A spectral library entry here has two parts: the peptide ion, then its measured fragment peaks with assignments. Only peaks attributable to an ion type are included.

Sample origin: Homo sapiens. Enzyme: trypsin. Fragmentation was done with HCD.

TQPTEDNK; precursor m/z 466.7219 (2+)
70.0660 75 immonium P
74.0609 73 a1
84.0453 27 immonium E-H2O
84.0816 61 immonium K-NH3
87.0561 5 immonium N
101.0716 17 immonium Q
101.1079 5 immonium K
102.0557 18 immonium E
129.1029 54 y1-H2O
130.0870 31 y1-NH3
147.1133 48 y1
202.1194 7 a2
212.1036 11 b2-H2O
213.0873 13 b2-NH3
230.1142 100 b2
244.1297 5 y2-NH3
261.1559 23 y2
343.1664 5 y6-H2O^2+
352.1669 10 y6^2+
376.1851 12 y3
443.1776 13 int(PTED)
505.2296 7 y4
557.2220 5 int(PTEDN)
606.2738 8 y5
703.3283 53 y6
Est. probability: 0.99

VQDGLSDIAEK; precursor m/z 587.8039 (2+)
84.0453 18 immonium E-H2O
84.0816 30 immonium K-NH3
86.0973 100 immonium L/I
88.0399 6 immonium D
101.0716 18 immonium Q
102.0557 18 immonium E
129.1028 40 y1-H2O
130.0870 20 y1-NH3
147.1132 33 y1
200.1396 8 a2
211.1082 23 b2-NH3
228.1349 31 b2
258.1451 8 y2-H2O
276.1568 4 y2
286.1412 4 int(DGL)
343.1613 13 b3
347.1972 11 y3
460.2800 9 y4
529.2620 16 y10-H2O^2+
575.3047 5 y5
644.3203 4 y6-H2O
662.3370 20 y6
832.4443 15 y8
947.4684 37 y9
1058.4988 6 y10-NH3
Est. probability: 0.99

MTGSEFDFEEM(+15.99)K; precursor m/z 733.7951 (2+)
102.0556 24 immonium E
104.0536 39 immonium M
120.0813 100 immonium F
129.1028 63 y1-H2O
130.0868 31 y1-NH3
147.1132 42 y1
205.1012 60 a2
215.0853 10 b2-H2O
230.1511 7 y2-CH4SO
233.0962 39 b2
272.1062 18 b3-H2O
294.1486 23 y2
359.1965 10 y3-CH4SO
405.1810 13 y3-H2O
423.1934 11 y3
552.2342 13 y4
635.3094 17 y5-CH4SO
699.3035 27 y5
750.3331 13 y6-CH4SO
814.3329 21 y6
897.4000 21 y7-CH4SO
961.3994 27 y7
1090.4504 8 y8
1170.4965 26 y10-CH4SO
1177.4783 7 y9
1234.4918 18 y10
Est. probability: 0.99

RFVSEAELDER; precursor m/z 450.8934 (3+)
102.0557 61 immonium E
112.0875 13 immonium R-NH3
120.0814 54 immonium F
129.1135 5 a1
158.0926 8 y1-NH3
175.1196 71 y1
286.1519 12 y2-H2O
287.1501 9 b2-NH3
304.1618 100 y2
375.2513 6 a3
403.2473 13 b3
419.1890 41 y3
472.2682 18 b4-H2O
490.2782 12 b4
532.2742 35 y4
591.3290 15 a5
619.3220 56 b5
643.3046 12 y5-H2O
661.3147 19 y5
690.3602 24 b6
732.3511 11 y6
791.4046 6 a7
819.3981 15 b7
Est. probability: 0.99

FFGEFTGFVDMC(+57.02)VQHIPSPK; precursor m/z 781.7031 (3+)
226.1560 9 y2-H2O
244.1663 45 y2
267.1498 100 a2
288.1357 8 int(FTG-H2O)
295.1450 26 b2
306.1471 15 int(FTG)
334.1407 23 int(FGE)
352.1660 24 b3
410.2417 22 y4-H2O
428.2525 62 y4
453.2119 12 int(FTGF)
541.3407 17 y5
678.3997 14 y6
705.8486 9 y12^2+
770.3745 9 y13-H2O^2+
779.3950 12 y13^2+
806.4556 14 y7
807.8962 13 y14^2+
858.4169 14 y15^2+
931.9497 8 y16^2+
1065.5482 21 y9
1196.5907 15 y10
1311.6259 28 y11
1410.6876 15 y12
Est. probability: 0.99